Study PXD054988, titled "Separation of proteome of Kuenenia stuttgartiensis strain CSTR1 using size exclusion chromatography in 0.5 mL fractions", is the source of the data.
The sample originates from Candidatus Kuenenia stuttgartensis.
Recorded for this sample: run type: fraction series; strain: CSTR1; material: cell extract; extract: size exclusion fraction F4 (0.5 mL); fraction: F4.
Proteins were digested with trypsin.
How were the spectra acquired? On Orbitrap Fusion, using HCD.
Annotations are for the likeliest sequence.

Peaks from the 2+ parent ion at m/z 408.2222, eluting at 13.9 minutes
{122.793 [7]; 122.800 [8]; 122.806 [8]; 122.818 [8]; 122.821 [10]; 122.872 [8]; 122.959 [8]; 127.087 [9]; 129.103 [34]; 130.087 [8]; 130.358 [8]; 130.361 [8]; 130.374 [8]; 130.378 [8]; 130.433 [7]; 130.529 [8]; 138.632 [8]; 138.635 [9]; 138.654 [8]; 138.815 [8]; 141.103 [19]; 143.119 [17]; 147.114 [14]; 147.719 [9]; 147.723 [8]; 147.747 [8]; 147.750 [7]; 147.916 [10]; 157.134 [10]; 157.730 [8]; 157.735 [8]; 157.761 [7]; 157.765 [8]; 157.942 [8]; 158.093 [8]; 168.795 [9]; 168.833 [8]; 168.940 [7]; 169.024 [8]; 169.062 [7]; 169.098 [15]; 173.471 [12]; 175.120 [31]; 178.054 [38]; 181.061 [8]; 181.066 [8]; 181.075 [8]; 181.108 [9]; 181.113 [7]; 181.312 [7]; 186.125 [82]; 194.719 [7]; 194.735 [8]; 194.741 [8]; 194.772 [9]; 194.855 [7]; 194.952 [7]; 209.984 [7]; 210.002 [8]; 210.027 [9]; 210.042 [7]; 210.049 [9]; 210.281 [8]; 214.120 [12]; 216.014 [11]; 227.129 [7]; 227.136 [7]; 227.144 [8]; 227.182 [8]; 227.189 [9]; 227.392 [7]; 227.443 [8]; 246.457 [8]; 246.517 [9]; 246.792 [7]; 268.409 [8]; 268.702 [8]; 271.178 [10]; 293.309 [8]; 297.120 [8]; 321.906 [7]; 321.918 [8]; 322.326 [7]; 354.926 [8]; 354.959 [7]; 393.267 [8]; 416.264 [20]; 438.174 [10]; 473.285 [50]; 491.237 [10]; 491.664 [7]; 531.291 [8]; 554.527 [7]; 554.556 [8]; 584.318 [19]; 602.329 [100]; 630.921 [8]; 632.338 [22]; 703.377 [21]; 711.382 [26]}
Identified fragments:
y1 +R	175.120
y3 +QL	416.264
y4 +G	473.285
y5 +E	602.329
b2 +NV	214.120
y1-NH3	158.093
y2-NH3	271.178
y5-H2O	584.318
a2	186.125
Candidates, best first:
1) NVEGQLR (good, 90%)
Modifications: none; Chemical formula: C33H58N12O12; Share of listed intensity explained: 28%; Bond coverage: 4 of 6; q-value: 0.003; Organism: Kuenenia stuttgartiensis; Measured neutral mass: 814.430 Da; Order not fixed by the main ion series: N1-V2, Q5-L6